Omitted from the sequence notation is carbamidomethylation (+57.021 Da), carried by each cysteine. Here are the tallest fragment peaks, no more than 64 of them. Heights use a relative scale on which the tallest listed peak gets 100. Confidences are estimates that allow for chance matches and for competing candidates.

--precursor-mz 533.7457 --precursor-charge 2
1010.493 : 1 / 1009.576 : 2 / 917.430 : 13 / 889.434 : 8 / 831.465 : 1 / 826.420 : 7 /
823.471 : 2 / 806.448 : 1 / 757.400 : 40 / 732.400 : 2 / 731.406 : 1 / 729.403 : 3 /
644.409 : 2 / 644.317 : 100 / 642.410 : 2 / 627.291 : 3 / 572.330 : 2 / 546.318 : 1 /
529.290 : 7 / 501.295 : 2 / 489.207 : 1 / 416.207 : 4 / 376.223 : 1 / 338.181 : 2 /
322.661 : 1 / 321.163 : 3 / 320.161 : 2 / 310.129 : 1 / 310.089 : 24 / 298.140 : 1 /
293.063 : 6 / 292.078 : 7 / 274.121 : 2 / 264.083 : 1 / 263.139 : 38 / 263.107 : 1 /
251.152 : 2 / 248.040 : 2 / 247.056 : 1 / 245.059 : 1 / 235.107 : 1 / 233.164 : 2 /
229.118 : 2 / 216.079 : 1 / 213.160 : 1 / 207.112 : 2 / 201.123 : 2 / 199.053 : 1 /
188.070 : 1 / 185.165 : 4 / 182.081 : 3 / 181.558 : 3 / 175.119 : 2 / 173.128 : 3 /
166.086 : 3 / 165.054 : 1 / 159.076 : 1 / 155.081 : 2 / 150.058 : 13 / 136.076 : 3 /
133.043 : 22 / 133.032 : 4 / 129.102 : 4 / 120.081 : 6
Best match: RCVIDICM - almost certain, 99%
Modifications: only the fixed ones
Chemical formula: C42H75N13O13S3
Theoretical neutral mass: 1065.4769 Da
Share of listed intensity explained: 66%
Cleavages seen: 5 of 7
Neutral mass: 1065.477 Da
Termini: one end was not made by the enzyme
Annotated peaks:
ion	m/z
y1	150.058
y2	310.089
b3	416.207
b4	529.290
b5	644.317
b5²⁺	322.661
b6	757.400
b7	917.430
y2-H2O	292.078
b5-NH3	627.291
a4	501.295
a6	729.403
a7	889.434
internal VI-CO	185.165
internal ID-CO	201.123
internal VI	213.160
internal ID	229.118
internal IC	274.121
C(cam) immonium	133.043

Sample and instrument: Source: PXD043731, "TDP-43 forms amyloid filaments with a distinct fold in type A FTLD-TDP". organism=Homo sapiens. The protease used was chymotrypsin. Fragment spectra were generated by HCD and measured on Orbitrap Eclipse.